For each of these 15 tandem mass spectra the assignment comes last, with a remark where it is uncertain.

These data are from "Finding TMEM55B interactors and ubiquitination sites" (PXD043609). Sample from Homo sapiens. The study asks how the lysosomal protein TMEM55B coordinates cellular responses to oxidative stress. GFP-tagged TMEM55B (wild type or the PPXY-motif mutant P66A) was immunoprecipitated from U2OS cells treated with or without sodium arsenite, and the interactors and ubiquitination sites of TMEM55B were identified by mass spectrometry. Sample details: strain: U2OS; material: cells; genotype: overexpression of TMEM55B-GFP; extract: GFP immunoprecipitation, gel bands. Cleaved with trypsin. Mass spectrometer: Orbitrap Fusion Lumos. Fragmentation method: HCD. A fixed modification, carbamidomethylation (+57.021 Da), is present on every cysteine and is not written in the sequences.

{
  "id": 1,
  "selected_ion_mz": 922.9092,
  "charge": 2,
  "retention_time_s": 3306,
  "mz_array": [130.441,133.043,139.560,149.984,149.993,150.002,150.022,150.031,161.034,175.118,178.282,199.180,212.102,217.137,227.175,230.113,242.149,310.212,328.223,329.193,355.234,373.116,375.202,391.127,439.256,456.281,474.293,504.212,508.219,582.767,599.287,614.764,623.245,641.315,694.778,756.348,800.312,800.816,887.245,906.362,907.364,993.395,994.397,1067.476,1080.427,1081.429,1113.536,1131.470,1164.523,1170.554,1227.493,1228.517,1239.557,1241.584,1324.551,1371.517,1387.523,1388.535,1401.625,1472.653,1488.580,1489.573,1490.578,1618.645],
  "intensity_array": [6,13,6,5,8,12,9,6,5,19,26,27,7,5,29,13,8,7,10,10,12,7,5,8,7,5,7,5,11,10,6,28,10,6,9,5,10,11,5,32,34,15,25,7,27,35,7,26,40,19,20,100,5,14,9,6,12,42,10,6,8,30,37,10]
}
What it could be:
- LLTECPPMM(ox)DTEYTK (confidence 55%)
- LLTECPPM(ox)MDTEYTK (confidence 45%)
The peaks do not settle the modification site.
Annotated peaks for the first candidate: 1228.517: y10+, 1164.523: y10-CH4SO+, 227.175: b2+, 614.764: y10++, 199.180: a2+, 1131.470: y9+, 133.043: imm C(cam), 800.816: y13-H2O++, 582.767: y10-CH4SO++, 1618.645: y13+, 328.223: b3+, 694.778: y11++, 1324.551: y11-CH4SO+, 391.127: int(TEC), 373.116: int(TEC-H2O), 310.212: b3-H2O+, 439.256: b4-H2O+, 1067.476: y9-CH4SO+, 1371.517: y11-NH3+, 599.287: b5-H2O+, 641.315: y5+, 504.212: int(LTEC), 756.348: y6+

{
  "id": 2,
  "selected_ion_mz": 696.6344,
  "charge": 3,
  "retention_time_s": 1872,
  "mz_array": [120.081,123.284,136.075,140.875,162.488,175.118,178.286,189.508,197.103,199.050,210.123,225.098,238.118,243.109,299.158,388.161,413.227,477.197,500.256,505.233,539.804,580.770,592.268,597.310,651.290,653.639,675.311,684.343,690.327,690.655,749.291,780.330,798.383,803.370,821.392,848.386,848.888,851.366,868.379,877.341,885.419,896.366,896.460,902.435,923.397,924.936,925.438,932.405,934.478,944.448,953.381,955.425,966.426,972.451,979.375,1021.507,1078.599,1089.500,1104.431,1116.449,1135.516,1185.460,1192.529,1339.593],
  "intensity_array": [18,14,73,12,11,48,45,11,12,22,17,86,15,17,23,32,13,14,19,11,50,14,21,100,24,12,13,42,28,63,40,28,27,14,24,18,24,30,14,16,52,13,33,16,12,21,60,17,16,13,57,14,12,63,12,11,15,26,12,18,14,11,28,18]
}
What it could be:
- SHYTMEFGYSSNSPSTHR (confidence 99%)
Mass error: +0.5 ppm
Bond coverage: 13 of 17
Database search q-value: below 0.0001
Order taken from the database: S1-H2, T4-E6, T16-H17
Annotated peaks: 597.310: y5+, 225.098: b2+, 136.075: imm Y, 972.451: y9+, 953.381: b8+, 885.419: y8+, 175.118: y1+, 684.343: y6+, 749.291: b6+, 388.161: b3+, 1192.529: y11+, 798.383: y7+, 299.158: y5++, 500.256: y4+, 120.081: imm F, 1339.593: y12+, 1116.449: b9+, 932.405: y16++, 955.425: y9-NH3+, 477.197: b8++, 868.379: y8-NH3+, 1135.516: y10+, 896.366: b7+, 413.227: y3+, 197.103: a2+, 923.397: y16-H2O++, 1185.460: b10-H2O+

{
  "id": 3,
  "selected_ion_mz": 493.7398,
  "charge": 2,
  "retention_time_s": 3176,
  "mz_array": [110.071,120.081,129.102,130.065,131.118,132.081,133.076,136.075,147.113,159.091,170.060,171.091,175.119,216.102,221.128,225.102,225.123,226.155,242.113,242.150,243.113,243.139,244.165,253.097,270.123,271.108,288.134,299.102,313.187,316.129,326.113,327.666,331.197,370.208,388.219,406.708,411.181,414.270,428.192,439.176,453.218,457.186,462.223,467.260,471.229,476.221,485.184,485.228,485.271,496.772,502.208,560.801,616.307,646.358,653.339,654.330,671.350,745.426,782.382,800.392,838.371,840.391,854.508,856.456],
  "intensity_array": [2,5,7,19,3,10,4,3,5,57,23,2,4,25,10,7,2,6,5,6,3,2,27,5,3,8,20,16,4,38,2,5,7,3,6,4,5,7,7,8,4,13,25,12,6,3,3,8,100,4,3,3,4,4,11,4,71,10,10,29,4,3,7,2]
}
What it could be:
- WEWPGSPK (confidence 99%)
Mass error: -0.7 ppm
Bond coverage: 7 of 7
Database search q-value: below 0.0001
Order taken from the database: none
Annotated peaks: 485.271: y5+, 671.350: y6+, 159.091: imm W, 316.129: b2+, 800.392: y7+, 244.165: y2+, 288.134: a2+, 467.260: y5-H2O+, 653.339: y6-H2O+, 782.382: y7-H2O+, 485.228: prec-NH3++, 428.192: int(WPGS), 331.197: y3+, 129.102: y1-H2O+, 226.155: y2-H2O+, 388.219: y4+, 327.666: y6-NH3++, 242.113: int(PGS), 147.113: y1+, 654.330: y6-NH3+, 313.187: y3-H2O+, 502.208: b3+, 370.208: y4-H2O+, 243.139: y5++

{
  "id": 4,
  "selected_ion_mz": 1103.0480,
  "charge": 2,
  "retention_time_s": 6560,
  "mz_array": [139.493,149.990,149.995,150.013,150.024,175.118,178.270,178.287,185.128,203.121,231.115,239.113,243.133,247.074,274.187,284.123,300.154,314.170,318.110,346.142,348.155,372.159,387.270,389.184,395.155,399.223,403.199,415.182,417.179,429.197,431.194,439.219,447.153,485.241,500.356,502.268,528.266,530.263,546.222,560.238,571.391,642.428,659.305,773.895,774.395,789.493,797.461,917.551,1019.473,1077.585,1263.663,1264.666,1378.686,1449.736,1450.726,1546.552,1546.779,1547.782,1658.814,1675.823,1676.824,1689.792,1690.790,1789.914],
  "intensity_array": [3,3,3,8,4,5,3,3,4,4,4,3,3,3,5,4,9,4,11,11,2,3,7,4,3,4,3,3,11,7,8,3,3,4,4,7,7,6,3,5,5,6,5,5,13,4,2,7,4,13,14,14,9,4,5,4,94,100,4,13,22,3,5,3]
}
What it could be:
- VMDALEPADWCQFAALIVR (confidence 99%)
Mass error: +2.5 ppm
Bond coverage: 17 of 18
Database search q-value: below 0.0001
Order taken from the database: V1-M2
Annotated peaks: 1547.782: y13+ isotope, 1546.779: y13+, 1676.824: y14+ isotope, 1264.666: y10+ isotope, 1263.663: y10+, 1077.585: y9+, 1675.823: y14+, 318.110: int(MDA), 417.179: b4+, 346.142: b3+, 1378.686: y11+, 300.154: int(DAL), 431.194: int(MDAL), 917.551: y8+, 387.270: y3+, 502.268: a5+, 429.197: int(DALE), 642.428: y6+, 530.263: b5+, 175.118: y1+, 571.391: y5+, 773.895: y13++, 274.187: y2+, 659.305: b6+, 284.123: int(PAD), 185.128: int(AL), 500.356: y4+, 231.115: b2+, 203.121: a2+, 1449.736: y12+, 389.184: a4+, 789.493: y7+, 314.170: int(ALE), 247.074: int(MD), 243.133: int(LE)

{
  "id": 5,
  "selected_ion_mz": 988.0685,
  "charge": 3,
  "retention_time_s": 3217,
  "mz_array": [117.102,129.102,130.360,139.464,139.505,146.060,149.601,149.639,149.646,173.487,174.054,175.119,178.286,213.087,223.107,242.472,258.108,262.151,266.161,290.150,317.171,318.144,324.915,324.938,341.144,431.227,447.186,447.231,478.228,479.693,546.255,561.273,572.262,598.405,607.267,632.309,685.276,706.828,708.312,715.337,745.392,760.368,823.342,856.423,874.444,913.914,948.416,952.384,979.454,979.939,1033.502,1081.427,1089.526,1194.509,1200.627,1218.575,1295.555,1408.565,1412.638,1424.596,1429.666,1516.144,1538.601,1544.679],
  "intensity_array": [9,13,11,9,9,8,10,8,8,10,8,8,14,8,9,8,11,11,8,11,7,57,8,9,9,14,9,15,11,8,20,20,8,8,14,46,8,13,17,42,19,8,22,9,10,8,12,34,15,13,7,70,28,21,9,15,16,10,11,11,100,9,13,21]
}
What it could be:
- SYDKPAVDDDDEGMETLEEDTEESSR (confidence 90%)
Mass error: +0.2 ppm
Bond coverage: 11 of 25
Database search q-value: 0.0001
Order taken from the database: S1-M14, E23-S24
Annotated peaks: 1081.427: y9+, 952.384: y8+, 823.342: y7+, 1194.509: y10+, 708.312: y6+, 1295.555: y11+, 607.267: y5+, 1538.601: b14+, 478.228: y4+, 1424.596: y12+, 262.151: y2+, 223.107: a2+, 175.119: y1+

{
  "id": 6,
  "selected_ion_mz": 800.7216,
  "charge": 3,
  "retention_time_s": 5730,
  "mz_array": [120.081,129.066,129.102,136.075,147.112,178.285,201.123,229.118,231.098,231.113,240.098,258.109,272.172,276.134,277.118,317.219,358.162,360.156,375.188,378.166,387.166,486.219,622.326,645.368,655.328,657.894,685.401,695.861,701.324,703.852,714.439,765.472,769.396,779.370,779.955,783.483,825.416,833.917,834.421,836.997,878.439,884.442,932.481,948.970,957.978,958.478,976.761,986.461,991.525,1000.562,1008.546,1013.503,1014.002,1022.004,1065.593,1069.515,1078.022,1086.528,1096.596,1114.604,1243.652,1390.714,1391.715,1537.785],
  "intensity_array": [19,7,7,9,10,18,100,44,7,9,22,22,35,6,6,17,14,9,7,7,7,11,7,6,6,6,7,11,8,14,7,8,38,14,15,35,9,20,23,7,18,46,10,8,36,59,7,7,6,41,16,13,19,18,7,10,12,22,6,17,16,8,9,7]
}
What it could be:
- DIEQFTEFFENPAFRPDGLK (confidence 99%)
Mass error: -0.2 ppm
Bond coverage: 13 of 19
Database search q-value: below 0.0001
Order taken from the database: D1-I2, P12-F14, R15-D17, G18-L19
Annotated peaks: 201.123: a2+, 958.478: y16++ isotope, 884.442: y15++, 229.118: b2+, 1000.562: y9+, 769.396: y13++, 957.978: y16++, 834.421: y14++ isotope, 258.109: int(EQ), 240.098: int(EQ-H2O), 1086.528: y18++, 833.917: y14++, 120.081: imm F, 1022.004: y17++, 1114.604: y10+, 317.219: y3+, 1243.652: y11+, 358.162: b3+, 1078.022: y18-NH3++, 486.219: b4+, 695.861: y12++, 147.112: y1+, 1391.715: y12+ isotope, 360.156: int(FTE-H2O), 1390.714: y12+, 948.970: y16-H2O++, 622.326: y11++, 129.102: y1-H2O+, 231.098: int(TE), 685.401: y6+, 1537.785: y13+, 378.166: int(FTE), 276.134: int(QF), 277.118: int(EF), 1096.596: y10-H2O+

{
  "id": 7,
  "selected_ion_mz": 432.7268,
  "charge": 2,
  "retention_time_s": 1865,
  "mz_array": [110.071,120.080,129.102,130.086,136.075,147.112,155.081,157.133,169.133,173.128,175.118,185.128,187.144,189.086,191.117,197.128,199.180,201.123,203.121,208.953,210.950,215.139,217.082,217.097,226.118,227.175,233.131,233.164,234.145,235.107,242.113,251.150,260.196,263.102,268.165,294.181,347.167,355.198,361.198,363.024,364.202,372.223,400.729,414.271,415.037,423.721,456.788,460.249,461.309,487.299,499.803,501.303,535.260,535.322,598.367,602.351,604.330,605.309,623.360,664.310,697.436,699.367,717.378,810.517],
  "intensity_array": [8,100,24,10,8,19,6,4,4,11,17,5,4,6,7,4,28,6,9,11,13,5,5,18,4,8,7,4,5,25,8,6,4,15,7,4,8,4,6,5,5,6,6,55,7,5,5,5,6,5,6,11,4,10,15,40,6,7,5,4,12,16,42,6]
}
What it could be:
- FDPGTSIK (confidence 90%)
Mass error: +0.2 ppm
Bond coverage: 4 of 7
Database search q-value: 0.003
Order taken from the database: P3-S6
Annotated peaks: 120.080: imm F, 717.378: y7+, 602.351: y6+, 235.107: a2+, 129.102: y1-H2O+, 147.112: y1+, 699.367: y7-H2O+, 263.102: b2+, 130.086: y1-NH3+, 423.721: prec-H2O++, 260.196: y2+

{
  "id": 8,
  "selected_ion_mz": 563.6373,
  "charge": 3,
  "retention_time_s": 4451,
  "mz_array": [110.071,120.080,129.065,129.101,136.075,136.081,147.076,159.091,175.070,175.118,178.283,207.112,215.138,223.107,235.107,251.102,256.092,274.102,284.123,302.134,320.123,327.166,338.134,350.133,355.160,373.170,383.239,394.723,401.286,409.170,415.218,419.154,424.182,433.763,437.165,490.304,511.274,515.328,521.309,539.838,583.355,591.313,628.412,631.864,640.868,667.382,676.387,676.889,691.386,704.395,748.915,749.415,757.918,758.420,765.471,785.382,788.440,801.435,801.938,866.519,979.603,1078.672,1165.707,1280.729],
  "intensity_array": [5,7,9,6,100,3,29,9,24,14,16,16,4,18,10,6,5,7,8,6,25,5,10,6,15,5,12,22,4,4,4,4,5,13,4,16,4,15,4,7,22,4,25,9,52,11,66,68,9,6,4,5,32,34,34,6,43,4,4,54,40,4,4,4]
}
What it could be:
- SSYADSVLTHLNLLR (confidence 99%)
Mass error: +0.4 ppm
Bond coverage: 13 of 14
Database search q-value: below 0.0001
Order taken from the database: none
Annotated peaks: 136.075: imm Y, 676.889: y12++ isotope, 676.387: y12++, 866.519: y7+, 640.868: y11++, 979.603: y8+, 758.420: y13++ isotope, 765.471: y6+, 757.918: y13++, 147.076: a2+, 320.123: b3-H2O+, 628.412: y5+, 175.070: b2+, 583.355: y10++, 223.107: int(SY-CO), 490.304: y8++, 207.112: int(YA-CO), 515.328: y4+, 175.118: y1+, 433.763: y7++, 383.239: y6++, 667.382: y12-H2O++, 235.107: int(YA), 338.134: b3+, 631.864: y11-H2O++, 284.123: int(DSV-H2O), 539.838: y9++, 274.102: int(ADS), 350.133: int(YAD), 302.134: int(DSV), 251.102: int(SY), 373.170: int(ADSV), 110.071: imm H, 256.092: int(ADS-H2O), 749.415: y13-H2O++ isotope, 215.138: int(LT), 1078.672: y9+, 1165.707: y10+, 801.938: y14++ isotope, 409.170: b4+, 401.286: y3+, 415.218: int(DSVL), 1280.729: y11+, 801.435: y14++, 748.915: y13-H2O++, 437.165: int(SYAD)

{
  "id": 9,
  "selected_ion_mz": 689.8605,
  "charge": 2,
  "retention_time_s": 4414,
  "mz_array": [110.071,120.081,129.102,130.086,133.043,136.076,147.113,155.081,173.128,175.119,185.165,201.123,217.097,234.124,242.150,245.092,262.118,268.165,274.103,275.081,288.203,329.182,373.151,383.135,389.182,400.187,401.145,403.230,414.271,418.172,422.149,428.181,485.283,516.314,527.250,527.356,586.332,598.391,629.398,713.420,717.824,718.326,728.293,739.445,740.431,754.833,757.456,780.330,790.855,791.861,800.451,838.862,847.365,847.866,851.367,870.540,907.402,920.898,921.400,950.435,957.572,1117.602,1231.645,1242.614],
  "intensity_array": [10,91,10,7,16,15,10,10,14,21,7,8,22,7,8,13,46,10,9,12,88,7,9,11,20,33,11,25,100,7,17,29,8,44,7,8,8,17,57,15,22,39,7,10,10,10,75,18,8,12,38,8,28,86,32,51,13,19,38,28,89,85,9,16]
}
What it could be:
- FNCSLQILDLR (confidence 99%)
Mass error: -0.7 ppm
Bond coverage: 10 of 10
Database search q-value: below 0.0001
Order taken from the database: none
Annotated peaks: 120.081: imm F, 957.572: y8+, 288.203: y2+, 1117.602: y9+, 757.456: y6+, 629.398: y5+, 870.540: y7+, 262.118: b2+, 516.314: y4+, 403.230: y3+, 175.119: y1+, 422.149: b3+, 133.043: imm C(cam), 173.128: int(SL-CO), 245.092: b2-NH3+, 275.081: int(NC), 740.431: y6-NH3+, 739.445: y6-H2O+, 1231.645: y10+, 201.123: int(SL), 242.150: int(LQ), 234.124: a2+, 329.182: int(SLQ)

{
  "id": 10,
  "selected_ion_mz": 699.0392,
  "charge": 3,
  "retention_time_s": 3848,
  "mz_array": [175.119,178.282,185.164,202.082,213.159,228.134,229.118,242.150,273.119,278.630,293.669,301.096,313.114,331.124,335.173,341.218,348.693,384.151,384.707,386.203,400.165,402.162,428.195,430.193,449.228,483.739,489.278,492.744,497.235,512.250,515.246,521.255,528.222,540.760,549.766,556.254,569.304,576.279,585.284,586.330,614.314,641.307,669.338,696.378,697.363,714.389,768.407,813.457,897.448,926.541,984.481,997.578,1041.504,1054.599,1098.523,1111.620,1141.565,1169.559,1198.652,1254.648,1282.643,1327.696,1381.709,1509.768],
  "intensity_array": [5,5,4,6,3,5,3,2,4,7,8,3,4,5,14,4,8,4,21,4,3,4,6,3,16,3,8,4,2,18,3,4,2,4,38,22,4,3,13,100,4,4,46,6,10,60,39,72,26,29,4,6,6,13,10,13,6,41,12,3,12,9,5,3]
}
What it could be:
- GSAAARSVLLQVSSRDHGQR (confidence 55%)
Annotated peaks: 1169.559: y10+, 512.250: y9-H2O++, 585.284: y10++, 1282.643: y11+, 1041.504: y9+, 175.119: y1+, 521.255: y9++, 576.279: y10-H2O++, 497.235: b6-NH3+

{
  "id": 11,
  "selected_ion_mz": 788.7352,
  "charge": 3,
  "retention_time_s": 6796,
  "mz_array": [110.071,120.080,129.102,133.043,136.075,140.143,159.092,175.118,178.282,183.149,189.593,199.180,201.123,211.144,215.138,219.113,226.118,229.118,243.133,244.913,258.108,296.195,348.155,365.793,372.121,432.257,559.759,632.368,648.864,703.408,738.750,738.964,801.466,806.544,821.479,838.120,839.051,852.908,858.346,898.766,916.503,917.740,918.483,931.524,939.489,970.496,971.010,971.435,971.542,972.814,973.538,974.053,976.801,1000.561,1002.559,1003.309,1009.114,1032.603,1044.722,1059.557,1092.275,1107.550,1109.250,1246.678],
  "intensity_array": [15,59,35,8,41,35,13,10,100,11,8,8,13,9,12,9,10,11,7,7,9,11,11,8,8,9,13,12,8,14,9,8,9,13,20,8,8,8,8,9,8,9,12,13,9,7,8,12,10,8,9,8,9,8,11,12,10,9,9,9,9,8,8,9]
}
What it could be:
- QESGNNEVIFMALDLASLASVR (confidence 90%)
Mass error: +2.0 ppm
Bond coverage: 9 of 21
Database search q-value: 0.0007
Order taken from the database: Q1-E2, S3-V8, M11-L13, D14-L15, S17-L18, A19-V21
Annotated peaks: 120.080: imm F, 703.408: y7+, 931.524: y9+, 632.368: y6+, 971.435: b9+, 175.118: y1+, 258.108: b2+, 1246.678: y12+, 432.257: y4+, 858.346: b8+

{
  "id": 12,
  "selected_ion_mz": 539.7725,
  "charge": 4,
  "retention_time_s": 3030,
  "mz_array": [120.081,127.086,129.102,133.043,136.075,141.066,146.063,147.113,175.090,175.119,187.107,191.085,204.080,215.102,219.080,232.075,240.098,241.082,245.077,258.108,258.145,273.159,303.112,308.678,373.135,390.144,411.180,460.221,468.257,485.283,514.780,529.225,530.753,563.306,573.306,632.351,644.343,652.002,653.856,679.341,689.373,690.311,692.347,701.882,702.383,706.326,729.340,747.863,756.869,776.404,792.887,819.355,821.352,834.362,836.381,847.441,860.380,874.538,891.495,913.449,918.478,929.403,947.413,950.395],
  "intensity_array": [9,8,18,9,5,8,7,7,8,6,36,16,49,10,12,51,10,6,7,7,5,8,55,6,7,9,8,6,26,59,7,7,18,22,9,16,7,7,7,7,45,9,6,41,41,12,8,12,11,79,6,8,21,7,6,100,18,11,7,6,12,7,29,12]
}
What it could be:
- AMKELAEEEPHLVEQFQK (confidence 90%)
Mass error: -0.5 ppm
Bond coverage: 11 of 17
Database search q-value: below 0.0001
Order taken from the database: A1-M2, L12-V13, E14-Q17
Annotated peaks: 563.306: y9++, 129.102: y1-H2O+, 747.863: y12-H2O++, 756.869: y12++, 120.081: imm F, 573.306: b5+, 175.090: a2+, 644.343: b6+, 679.341: y5+, 514.780: y8++, 652.002: y16+++, 891.495: y7+, 147.113: y1+, 460.221: b4+, 913.449: y15++, 692.347: y11++, 258.145: y2-NH3+

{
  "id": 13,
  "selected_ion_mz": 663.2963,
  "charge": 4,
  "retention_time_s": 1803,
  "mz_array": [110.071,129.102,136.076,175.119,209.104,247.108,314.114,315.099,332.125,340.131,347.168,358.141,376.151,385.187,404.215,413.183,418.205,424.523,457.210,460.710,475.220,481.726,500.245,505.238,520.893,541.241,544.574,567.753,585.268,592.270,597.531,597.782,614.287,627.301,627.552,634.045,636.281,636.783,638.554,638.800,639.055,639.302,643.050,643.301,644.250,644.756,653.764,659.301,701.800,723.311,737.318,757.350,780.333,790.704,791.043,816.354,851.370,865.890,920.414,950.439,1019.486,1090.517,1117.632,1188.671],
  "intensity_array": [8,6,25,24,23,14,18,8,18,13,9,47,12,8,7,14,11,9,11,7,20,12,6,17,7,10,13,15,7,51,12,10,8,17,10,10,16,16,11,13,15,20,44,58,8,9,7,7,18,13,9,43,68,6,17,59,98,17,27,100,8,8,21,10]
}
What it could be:
- DRVEQEYVASAMHGDSHDRYER (confidence 99%)
Mass error: -2.5 ppm
Bond coverage: 11 of 21
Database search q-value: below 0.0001
Order taken from the database: D1-E4, Q5-E6, G14-D15, S16-E21
Annotated peaks: 816.354: y14++, 757.350: b6+, 920.414: b7+, 136.076: imm Y, 175.119: y1+, 701.800: y11++, 865.890: y15++, 636.783: y10++ isotope, 636.281: y10++, 567.753: y9++, 544.574: y14+++, 481.726: y7++, 424.523: y10+++, 737.318: y12++, 1019.486: b8+, 110.071: imm H, 1090.517: b9+, 520.893: y13+++, 460.710: b7++, 500.245: b4+

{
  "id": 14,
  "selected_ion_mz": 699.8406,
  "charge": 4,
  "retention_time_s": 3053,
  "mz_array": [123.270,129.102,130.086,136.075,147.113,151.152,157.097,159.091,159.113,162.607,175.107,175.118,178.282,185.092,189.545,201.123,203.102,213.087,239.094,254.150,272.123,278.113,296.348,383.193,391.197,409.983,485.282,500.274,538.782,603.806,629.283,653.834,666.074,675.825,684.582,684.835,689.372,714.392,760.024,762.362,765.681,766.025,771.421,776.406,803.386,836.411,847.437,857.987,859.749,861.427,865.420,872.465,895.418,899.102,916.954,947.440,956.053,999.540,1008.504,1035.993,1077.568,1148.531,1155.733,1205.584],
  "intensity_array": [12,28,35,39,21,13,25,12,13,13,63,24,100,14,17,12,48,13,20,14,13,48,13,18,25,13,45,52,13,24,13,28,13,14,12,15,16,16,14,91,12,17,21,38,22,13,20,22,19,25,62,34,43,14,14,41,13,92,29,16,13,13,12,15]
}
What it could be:
- TTSVISHTYEEIETESKVPDNTTSK (confidence 99%)
Mass error: -0.6 ppm
Bond coverage: 9 of 24
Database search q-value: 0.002
Order taken from the database: I5-H7, T8-E15, S16-K17, P19-S24
Annotated peaks: 762.362: y7+, 175.107: a2+, 865.420: y23+++, 203.102: b2+, 136.075: imm Y, 130.086: y1-NH3+, 129.102: y1-H2O+, 861.427: y8+, 803.386: y21+++, 147.113: y1+, 1035.993: y18++, 185.092: b2-H2O+, 899.102: y24+++, 272.123: b3-H2O+, 836.411: y22+++, 538.782: y10++

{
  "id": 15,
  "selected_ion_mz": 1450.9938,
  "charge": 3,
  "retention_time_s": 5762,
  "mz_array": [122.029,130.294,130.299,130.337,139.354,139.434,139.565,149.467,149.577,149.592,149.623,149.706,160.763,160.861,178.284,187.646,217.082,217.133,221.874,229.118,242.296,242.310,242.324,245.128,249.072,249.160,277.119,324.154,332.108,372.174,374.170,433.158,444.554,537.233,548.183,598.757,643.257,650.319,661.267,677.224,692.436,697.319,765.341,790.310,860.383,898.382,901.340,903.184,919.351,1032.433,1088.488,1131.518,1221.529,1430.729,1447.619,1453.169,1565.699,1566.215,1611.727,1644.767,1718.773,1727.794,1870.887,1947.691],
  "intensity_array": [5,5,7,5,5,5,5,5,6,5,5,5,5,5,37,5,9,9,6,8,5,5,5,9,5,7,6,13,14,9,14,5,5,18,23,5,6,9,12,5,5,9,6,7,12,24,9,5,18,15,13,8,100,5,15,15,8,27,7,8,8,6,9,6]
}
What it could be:
- DTSEDIEELVEPVAAHGPKIEEEEQEPEPPEPFEYIDD (confidence 90%)
Mass error: +4.8 ppm
Bond coverage: 11 of 37
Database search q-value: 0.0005
Order taken from the database: D1-T2, S3-E4, V10-E26, P27-E28, P29-E31, P32-I36
Annotated peaks: 1221.529: y10+, 898.382: y7+, 548.183: b5+, 919.351: b8+, 537.233: int(PFEY), 1032.433: b9+, 1447.619: y12+, 332.108: int(SED), 374.170: int(EPF), 324.154: int(PEP), 661.267: b6+, 245.128: int(PF), 217.133: int(PF-CO), 901.340: b8-H2O+, 650.319: int(PFEYI), 697.319: int(PPEPFE), 217.082: b2+, 372.174: int(IEE), 1718.773: b31-NH3++, 229.118: int(DI), 790.310: b7+, 643.257: b6-H2O+, 277.119: int(FE), 765.341: int(PFEYID), 433.158: b4+, 249.072: y2+